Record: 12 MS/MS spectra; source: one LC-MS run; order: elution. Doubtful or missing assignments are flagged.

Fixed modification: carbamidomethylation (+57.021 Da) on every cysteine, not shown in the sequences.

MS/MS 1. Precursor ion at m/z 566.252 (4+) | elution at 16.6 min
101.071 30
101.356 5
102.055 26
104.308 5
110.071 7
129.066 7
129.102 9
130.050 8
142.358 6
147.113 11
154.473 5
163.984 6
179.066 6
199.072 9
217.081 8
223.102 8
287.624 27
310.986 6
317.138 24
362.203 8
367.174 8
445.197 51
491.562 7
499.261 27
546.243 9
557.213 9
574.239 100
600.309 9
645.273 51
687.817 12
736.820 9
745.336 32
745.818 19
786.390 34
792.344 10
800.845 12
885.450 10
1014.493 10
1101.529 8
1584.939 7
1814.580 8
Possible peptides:
- RCQEAQN(+0.98)GSESEVWTHQSK (98%)
Calculated mass: 2260.9767 Da | Neutral mass: 2260.979 Da | Stretches of unproven order: R1-C2, G8-E10, Q17-S18
Ions assigned:
mz,ion
101.071,imm. Q
102.055,imm. E
110.071,imm. H
129.102,y1-H2O
147.113,y1
199.072,int SE-H2O
217.081,int SE
223.102,b3(2+)
287.624,b4(2+)
317.138,b2
362.203,y3
367.174,int THQ
445.197,b3
499.261,y4
546.243,a4
557.213,b4-NH3
574.239,b4
600.309,y5
645.273,b5
687.817,y12(2+)
736.820,y13-NH3(2+)
745.336,y13(2+)
786.390,y6
800.845,y14-NH3(2+)
885.450,y7
1014.493,y8
1101.529,y9

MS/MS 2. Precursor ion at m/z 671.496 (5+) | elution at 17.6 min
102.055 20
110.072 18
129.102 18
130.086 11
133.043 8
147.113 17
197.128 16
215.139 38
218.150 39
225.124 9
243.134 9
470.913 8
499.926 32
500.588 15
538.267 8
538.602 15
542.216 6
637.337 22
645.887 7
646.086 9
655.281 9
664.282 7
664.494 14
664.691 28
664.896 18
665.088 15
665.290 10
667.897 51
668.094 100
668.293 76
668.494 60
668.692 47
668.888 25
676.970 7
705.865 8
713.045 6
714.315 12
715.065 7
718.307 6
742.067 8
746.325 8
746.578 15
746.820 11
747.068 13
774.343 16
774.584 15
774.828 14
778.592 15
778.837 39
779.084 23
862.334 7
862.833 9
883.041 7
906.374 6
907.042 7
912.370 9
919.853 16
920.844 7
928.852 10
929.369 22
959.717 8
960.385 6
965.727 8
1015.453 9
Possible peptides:
- ELEECQRNHEGDEDDSHVRAQQACIEAK (90%)
Calculated mass: 3352.4433 Da | Neutral mass: 3352.444 Da | Stretches of unproven order: E1-L2, E3-E10, G11-D14, V18-E26
Ions assigned:
mz,ion
102.055,a1
110.072,imm. H
129.102,y1-H2O
130.086,y1-NH3
133.043,imm. C(cam)
147.113,y1
215.139,a2
218.150,y2
225.124,b2-H2O
243.134,b2
470.913,y12(3+)
499.926,y13(3+)
538.267,y14(3+)
538.602,y14(3+) isotope
637.337,y11(2+)
667.897,p-H2O(5+)
668.094,p-NH3(5+)
668.293,p-NH3(5+) isotope
668.494,p-NH3(5+) 2nd isotope
668.692,p-NH3(5+) 3rd isotope
676.970,y18(3+)
705.865,y12(2+)
862.334,b14-H2O(2+)
862.833,b14-NH3(2+)
919.853,b15-H2O(2+)
928.852,b15(2+)

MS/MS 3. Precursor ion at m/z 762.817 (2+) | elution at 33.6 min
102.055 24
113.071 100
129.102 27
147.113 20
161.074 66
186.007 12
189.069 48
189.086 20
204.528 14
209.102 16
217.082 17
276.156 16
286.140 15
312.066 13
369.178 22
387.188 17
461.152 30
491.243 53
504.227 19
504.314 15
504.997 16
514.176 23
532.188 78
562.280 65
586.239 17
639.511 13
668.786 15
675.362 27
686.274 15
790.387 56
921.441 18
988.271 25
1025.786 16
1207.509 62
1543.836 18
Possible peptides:
- GMEN(+0.98)GNMDLASQEK (95%)
Calculated mass: 1523.6232 Da | Neutral mass: 1523.619 Da | Stretches of unproven order: G1-M2, N4-N6, S11-Q12
Ions assigned:
mz,ion
102.055,imm. E
129.102,y1-H2O
147.113,y1
161.074,a2
189.069,b2
276.156,y2
387.188,y3-NH3
491.243,y4
562.280,y5
668.786,y12(2+)
675.362,y6
790.387,y7
921.441,y8
1207.509,y11

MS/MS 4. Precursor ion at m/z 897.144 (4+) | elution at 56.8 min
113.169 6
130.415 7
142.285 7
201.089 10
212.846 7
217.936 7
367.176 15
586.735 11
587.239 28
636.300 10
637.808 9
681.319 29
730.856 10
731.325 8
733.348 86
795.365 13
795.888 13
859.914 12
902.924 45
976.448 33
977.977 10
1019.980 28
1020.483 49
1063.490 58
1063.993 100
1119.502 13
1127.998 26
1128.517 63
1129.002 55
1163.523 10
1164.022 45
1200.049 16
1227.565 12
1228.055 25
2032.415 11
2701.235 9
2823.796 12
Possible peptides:
- AADSQNSGEGNTGAAESSFSQEVSREQQPSSASER (90%)
Calculated mass: 3584.5483 Da | Neutral mass: 3584.547 Da | Stretches of unproven order: A1-N6, S7-T12, G13-A14, S20-Q21, R25-Q28, S30-R35
Ions assigned:
mz,ion
367.176,y7(2+)
587.239,b6
636.300,y6
637.808,y11(2+)
681.319,y12(2+)
730.856,y13(2+)
733.348,y7
795.365,y14(2+)
902.924,y16(2+)
976.448,y17(2+)
1019.980,y18(2+)
1020.483,y18(2+) isotope
1063.490,y19(2+)
1063.993,y19(2+) isotope
1119.502,y20-NH3(2+)
1127.998,y20(2+)
1163.523,y21(2+)
1227.565,y23(2+)

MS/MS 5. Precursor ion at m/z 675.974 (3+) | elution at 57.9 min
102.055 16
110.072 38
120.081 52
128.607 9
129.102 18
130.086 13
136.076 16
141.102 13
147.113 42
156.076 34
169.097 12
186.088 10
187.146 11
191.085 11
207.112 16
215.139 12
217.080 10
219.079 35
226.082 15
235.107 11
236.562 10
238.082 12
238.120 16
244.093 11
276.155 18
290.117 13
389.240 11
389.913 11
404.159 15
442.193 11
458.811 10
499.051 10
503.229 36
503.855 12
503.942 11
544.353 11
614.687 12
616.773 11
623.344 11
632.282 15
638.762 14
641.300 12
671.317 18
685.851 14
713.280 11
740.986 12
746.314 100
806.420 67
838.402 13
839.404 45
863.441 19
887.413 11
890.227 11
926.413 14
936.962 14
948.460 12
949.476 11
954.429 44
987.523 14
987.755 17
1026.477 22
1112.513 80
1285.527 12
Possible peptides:
- M(+15.99)AANVENPASADSEAYIEK (99%)
Calculated mass: 2024.8997 Da | Neutral mass: 2024.900 Da | Stretches of unproven order: M1-A2, E6-N7, P8-A9, S10-A11, S13-E14, A15-Y16
Ions assigned:
mz,ion
102.055,imm. E
129.102,y1-H2O
130.086,y1-NH3
136.076,imm. Y
141.102,int PA-CO
147.113,y1
169.097,int PA
186.088,int AN
191.085,a2
207.112,int AY-CO
217.080,int SE
219.079,b2
226.082,int EN-H2O
235.107,int AY
244.093,int EN
276.155,y2
290.117,b3
389.240,y3
404.159,b4
442.193,int PASAD
503.229,b5
623.344,y5
746.314,b7
839.404,y7
954.429,y8
1112.513,y10

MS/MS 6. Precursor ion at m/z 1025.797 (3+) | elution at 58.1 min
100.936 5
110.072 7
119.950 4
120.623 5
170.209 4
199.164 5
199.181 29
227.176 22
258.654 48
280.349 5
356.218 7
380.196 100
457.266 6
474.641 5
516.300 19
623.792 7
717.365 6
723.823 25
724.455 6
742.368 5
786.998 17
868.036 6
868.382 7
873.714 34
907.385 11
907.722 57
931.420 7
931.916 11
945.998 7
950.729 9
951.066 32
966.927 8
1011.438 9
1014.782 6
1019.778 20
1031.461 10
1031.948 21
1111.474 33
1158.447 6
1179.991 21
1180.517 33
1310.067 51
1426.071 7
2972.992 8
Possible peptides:
- LLETPYHCEAGAATDAEATEADGADGRQR (90%)
Calculated mass: 3074.3636 Da | Neutral mass: 3074.369 Da | Stretches of unproven order: P5-Y6, G11-D15, A16-E17, A18-D22, G23-D25, G26-R29
Ions assigned:
mz,ion
110.072,imm. H
199.181,a2
227.176,b2
258.654,y4(2+)
356.218,b3
380.196,y7(2+)
457.266,b4
516.300,y4
623.792,y12(2+)
723.823,y14(2+)
742.368,y7-NH3
931.420,y19(2+)
931.916,y19(2+) isotope
966.927,y20(2+)
1031.461,y21(2+)
1111.474,y22(2+)
1179.991,y23(2+)
1310.067,y25(2+)

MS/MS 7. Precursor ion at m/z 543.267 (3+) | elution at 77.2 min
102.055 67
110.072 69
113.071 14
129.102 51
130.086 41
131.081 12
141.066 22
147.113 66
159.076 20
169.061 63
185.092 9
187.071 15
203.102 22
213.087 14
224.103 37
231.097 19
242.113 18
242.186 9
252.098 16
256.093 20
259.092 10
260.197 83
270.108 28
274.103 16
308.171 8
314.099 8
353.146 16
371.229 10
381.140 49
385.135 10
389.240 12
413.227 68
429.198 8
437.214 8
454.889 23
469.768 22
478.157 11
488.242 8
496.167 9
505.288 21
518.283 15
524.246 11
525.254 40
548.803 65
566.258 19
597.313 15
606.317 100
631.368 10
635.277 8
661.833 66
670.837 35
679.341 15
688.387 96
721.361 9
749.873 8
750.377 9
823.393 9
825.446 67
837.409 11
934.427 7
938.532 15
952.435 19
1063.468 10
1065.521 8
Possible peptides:
- EGTEDSALHGIEELK (99%)
Calculated mass: 1626.7737 Da | Neutral mass: 1626.779 Da | Stretches of unproven order: none
Ions assigned:
mz,ion
102.055,a1
110.072,imm. H
129.102,y1-H2O
130.086,y1-NH3
147.113,y1
159.076,a2
169.061,b2-H2O
187.071,b2
203.102,int TE-CO
213.087,int TE-H2O
231.097,int TE
242.186,y2-H2O
256.093,int DSA-H2O
259.092,int EE
260.197,y2
270.108,b3-H2O
274.103,int DSA
308.171,int LHG
371.229,y3-H2O
389.240,y3
413.227,y7(2+)
429.198,int GIEE
437.214,int HGIE
469.768,y8(2+)
505.288,y9(2+)
518.283,y4
548.803,y10(2+)
597.313,y11-H2O(2+)
606.317,y11(2+)
631.368,y5
661.833,y12-H2O(2+)
670.837,y12(2+)
688.387,y6
721.361,y13(2+)
749.873,y14(2+)
750.377,y14(2+) isotope
825.446,y7
938.532,y8

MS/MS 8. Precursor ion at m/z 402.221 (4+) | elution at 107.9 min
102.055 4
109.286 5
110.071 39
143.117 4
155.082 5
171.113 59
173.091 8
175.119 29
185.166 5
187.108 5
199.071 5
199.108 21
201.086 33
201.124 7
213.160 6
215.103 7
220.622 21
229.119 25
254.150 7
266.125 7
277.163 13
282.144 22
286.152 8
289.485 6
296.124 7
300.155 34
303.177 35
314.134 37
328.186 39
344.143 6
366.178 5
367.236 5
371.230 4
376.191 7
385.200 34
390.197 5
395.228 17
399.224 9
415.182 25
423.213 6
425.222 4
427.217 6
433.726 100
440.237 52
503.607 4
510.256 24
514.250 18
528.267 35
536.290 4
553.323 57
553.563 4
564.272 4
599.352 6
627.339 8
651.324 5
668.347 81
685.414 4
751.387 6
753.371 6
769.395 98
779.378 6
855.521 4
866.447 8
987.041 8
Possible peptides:
- EAVLDVIPTDIHQR (99%)
Calculated mass: 1604.8522 Da | Neutral mass: 1604.855 Da | Stretches of unproven order: E1-A2, L4-D5
Ions assigned:
mz,ion
102.055,a1
110.071,imm. H
143.117,int AV-CO
171.113,int AV
173.091,a2
175.119,y1
185.166,int VL-CO
187.108,int DV-CO
199.108,int PT
201.086,b2
201.124,int LD-CO
213.160,int VL
215.103,int DV
220.622,y3(2+)
229.119,int LD
266.125,int HQ
277.163,y4(2+)
282.144,b3-H2O
286.152,y2-NH3
289.485,y7(3+)
296.124,int PTD-H2O
300.155,b3
303.177,y2
314.134,int PTD
328.186,int VLD
366.178,int DIH
376.191,y6-H2O(2+)
385.200,y6(2+)
395.228,b4-H2O
399.224,int AVLD
423.213,y3-NH3
427.217,int IPTD
433.726,y7(2+)
440.237,y3
510.256,b5-H2O
528.267,b5
536.290,y4-NH3
553.323,y4
627.339,b6
651.324,y5-NH3
668.347,y5
751.387,y6-H2O
769.395,y6
866.447,y7

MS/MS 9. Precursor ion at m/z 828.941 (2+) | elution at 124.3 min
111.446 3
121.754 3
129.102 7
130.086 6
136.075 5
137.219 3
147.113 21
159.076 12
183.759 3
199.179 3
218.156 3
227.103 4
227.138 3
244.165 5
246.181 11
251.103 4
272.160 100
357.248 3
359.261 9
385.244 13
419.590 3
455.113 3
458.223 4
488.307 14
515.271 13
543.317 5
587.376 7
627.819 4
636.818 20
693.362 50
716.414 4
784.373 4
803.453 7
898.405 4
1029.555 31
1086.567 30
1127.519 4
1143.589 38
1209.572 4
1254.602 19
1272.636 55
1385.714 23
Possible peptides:
- TGILQ(+0.98)GGPESEVELVK (99%)
Calculated mass: 1655.8618 Da | Neutral mass: 1655.867 Da | Stretches of unproven order: T1-G2, P8-E9
Ions assigned:
mz,ion
129.102,y1-H2O
130.086,y1-NH3
147.113,y1
159.076,b2
227.103,int PE
244.165,a3
246.181,y2
272.160,b3
357.248,a4
359.261,y3
385.244,b4
488.307,y4
515.271,y9(2+)
587.376,y5
627.819,y12-H2O(2+)
636.818,y12(2+)
693.362,y13(2+)
716.414,y6
803.453,y7
1086.567,y10
1143.589,y11
1272.636,y12
1385.714,y13

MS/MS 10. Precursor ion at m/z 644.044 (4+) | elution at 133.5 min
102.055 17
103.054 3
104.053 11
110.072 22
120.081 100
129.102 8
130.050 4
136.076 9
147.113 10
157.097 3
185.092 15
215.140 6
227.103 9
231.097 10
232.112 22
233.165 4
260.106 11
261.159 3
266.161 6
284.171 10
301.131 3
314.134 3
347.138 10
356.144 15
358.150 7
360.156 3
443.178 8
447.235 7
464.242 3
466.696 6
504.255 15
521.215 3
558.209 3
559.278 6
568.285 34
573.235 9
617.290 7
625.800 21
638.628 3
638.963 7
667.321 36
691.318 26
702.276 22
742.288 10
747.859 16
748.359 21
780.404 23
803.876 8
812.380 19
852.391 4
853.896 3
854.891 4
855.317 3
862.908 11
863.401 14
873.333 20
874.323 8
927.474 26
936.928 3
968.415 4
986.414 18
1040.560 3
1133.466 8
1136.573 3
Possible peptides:
- CVSPEEFTEIMN(+0.98)QREQFYHK (70%)
- CVSPEEFTEIMNQREQ(+0.98)FYHK (20%)
- CVSPEEFTEIMNQ(+0.98)REQFYHK (5%)
Neutral mass: 2572.147 Da
Ions assigned, taking the likeliest candidate:
mz,ion
102.055,imm. E
104.053,imm. M
110.072,imm. H
120.081,imm. F
129.102,y1-H2O
136.076,imm. Y
147.113,y1
157.097,int SP-CO
185.092,int SP
227.103,int PE
231.097,int TE
232.112,a2
260.106,b2
266.161,y2-H2O
284.171,y2
301.131,int YH
314.134,int SPE
347.138,b3
356.144,int PEE
360.156,int IMN(+0.98)
443.178,int SPEE
447.235,y3
504.255,y7(2+)
559.278,y8-H2O(2+)
568.285,y8(2+)
573.235,b5
617.290,y9-NH3(2+)
625.800,y9(2+)
691.318,y10(2+)
702.276,b6
747.859,y11(2+)
748.359,y11(2+) isotope
803.876,y12-NH3(2+)
812.380,y12(2+)
853.896,y13-H2O(2+)
862.908,y13(2+)

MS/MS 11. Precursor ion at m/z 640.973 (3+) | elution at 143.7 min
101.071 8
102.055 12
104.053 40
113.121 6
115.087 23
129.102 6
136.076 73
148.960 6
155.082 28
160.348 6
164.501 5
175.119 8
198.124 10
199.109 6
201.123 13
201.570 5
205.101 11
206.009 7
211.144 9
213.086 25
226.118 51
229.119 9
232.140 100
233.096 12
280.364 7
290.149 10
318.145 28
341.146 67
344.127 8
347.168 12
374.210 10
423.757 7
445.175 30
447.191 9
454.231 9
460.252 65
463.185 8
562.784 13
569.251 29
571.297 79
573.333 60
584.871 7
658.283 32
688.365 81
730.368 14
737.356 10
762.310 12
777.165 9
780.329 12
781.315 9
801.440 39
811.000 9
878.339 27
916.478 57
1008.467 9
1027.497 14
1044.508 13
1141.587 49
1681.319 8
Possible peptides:
- ETMTPGYPQDLDIIDGR (99%)
Calculated mass: 1919.8935 Da | Neutral mass: 1919.897 Da | Stretches of unproven order: E1-T4, P5-Y7, P8-Q9
Ions assigned:
mz,ion
101.071,imm. Q
102.055,a1
104.053,imm. M
136.076,imm. Y
155.082,int PG
175.119,y1
198.124,int PQ-CO
199.109,int TP
201.123,int DL-CO
205.101,int TM-CO
213.086,b2-H2O
226.118,int PQ
229.119,int DL
232.140,y2
233.096,int TM
318.145,int PGY
341.146,int PQD
344.127,b3-H2O
347.168,y3
445.175,b4-H2O
454.231,int PQDL
460.252,y4
463.185,b4
562.784,y10-NH3(2+)
571.297,y10(2+)
573.333,y5
658.283,int PGYPQD
688.365,y6
762.310,b7-H2O
780.329,b7
801.440,y7
916.478,y8
1027.497,y9-NH3
1141.587,y10

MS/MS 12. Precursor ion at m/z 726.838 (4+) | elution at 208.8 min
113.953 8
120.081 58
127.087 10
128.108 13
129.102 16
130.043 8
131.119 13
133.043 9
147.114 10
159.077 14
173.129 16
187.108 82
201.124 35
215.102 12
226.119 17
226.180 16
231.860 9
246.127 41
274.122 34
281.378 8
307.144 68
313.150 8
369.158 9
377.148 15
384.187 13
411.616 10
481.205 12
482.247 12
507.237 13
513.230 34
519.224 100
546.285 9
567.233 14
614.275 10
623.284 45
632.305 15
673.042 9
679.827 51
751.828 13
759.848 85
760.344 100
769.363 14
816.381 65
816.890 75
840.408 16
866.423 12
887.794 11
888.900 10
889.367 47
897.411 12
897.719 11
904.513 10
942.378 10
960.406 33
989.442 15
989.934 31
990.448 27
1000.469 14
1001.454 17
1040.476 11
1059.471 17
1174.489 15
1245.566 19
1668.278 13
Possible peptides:
- DVPQSAEGGFDAVICLGNSFAHLPDCK (90%)
Calculated mass: 2903.3218 Da | Neutral mass: 2903.323 Da | Stretches of unproven order: D1-V2, P3-A12, G17-F20, P24-D25
Ions assigned:
mz,ion
120.081,imm. F
129.102,y1-H2O
133.043,imm. C(cam)
147.114,y1
159.077,int SA
187.108,a2
215.102,b2
226.119,int PQ
246.127,int IC-CO
274.122,int IC
307.144,y2
313.150,int PQS
377.148,int GGFD
384.187,int PQSA
513.230,int PQSAE
519.224,y4
614.275,y11-H2O(2+)
623.284,y11(2+)
632.305,y5
679.827,y12(2+)
759.848,y13(2+)
760.344,y13(2+) isotope
769.363,y6
816.381,y14(2+)
816.890,y14(2+) isotope
840.408,y7
897.411,y25(3+)
1174.489,b12
1245.566,y11

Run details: organism=Homo sapiens. Sample details: method: Q Exactive, LC-MS/MS. The digesting enzyme was trypsin. Fragment ions were generated by HCD.